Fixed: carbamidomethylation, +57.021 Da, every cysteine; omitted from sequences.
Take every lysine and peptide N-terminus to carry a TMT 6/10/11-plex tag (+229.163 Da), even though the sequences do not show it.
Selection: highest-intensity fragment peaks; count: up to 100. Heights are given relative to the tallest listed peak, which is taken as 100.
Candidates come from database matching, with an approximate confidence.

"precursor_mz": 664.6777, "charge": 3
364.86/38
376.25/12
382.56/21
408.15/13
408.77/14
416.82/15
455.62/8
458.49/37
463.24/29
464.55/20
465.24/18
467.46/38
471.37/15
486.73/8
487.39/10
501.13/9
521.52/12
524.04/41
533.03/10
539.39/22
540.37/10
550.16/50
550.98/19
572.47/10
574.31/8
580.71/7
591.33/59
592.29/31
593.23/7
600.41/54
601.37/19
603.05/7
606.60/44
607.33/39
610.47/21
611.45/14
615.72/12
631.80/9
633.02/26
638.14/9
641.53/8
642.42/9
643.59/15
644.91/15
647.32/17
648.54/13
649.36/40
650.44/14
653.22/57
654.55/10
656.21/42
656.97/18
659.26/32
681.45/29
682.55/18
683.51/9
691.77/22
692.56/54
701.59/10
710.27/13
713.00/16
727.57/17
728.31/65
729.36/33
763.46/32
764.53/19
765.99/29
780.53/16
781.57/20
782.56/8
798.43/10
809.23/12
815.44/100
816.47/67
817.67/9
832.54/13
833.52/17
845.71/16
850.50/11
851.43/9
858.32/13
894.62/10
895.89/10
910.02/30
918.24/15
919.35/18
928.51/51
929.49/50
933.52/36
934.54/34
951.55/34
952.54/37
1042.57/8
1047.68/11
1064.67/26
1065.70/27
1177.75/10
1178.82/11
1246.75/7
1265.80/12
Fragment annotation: 364.86 is y_5 2+, 463.24 is y_3, 487.39 is b_2, 521.52 is y_8 2+, 524.04 is b_7-H2O 2+, 533.03 is b_7 2+, 574.31 is y_4-NH3, 591.33 is y_4, 600.41 is b_3, 601.37 is b_3 isotope, 633.02 is b_9 2+, 692.56 is b_10-H2O 2+, 701.59 is b_10 2+, 728.31 is y_5, 729.36 is y_5 isotope, 763.46 is b_4, 764.53 is b_4 isotope, 798.43 is y_6-NH3, 815.44 is y_6, 816.47 is y_6 isotope, 833.52 is b_5-NH3, 845.71 is b_12 2+, 850.50 is b_5, 928.51 is y_7, 933.52 is b_6-H2O, 951.55 is b_6, 1064.67 is b_7, 1177.75 is b_8, 1246.75 is b_9-H2O
Call: EQLYSTILSHQCQR [very high]
Modifications: only the fixed ones
Formula: C82[13C]4H139N24[15N]O27S
Error: +0.8 ppm
Cleavages seen: 11 of 13
Protein: G-protein-signaling modulator 3 (GPSM3, Q9Y4H4)
Position in protein: 105-118
Measured neutral mass: 1991.011 Da

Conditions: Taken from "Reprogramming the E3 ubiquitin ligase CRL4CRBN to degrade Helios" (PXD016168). The specimen is from Homo sapiens. Digested with trypsin. Mass spectrometer: Orbitrap Fusion Lumos. Fragmentation method: CID. Low-resolution MS/MS; allow 0.5 m/z on fragment masses.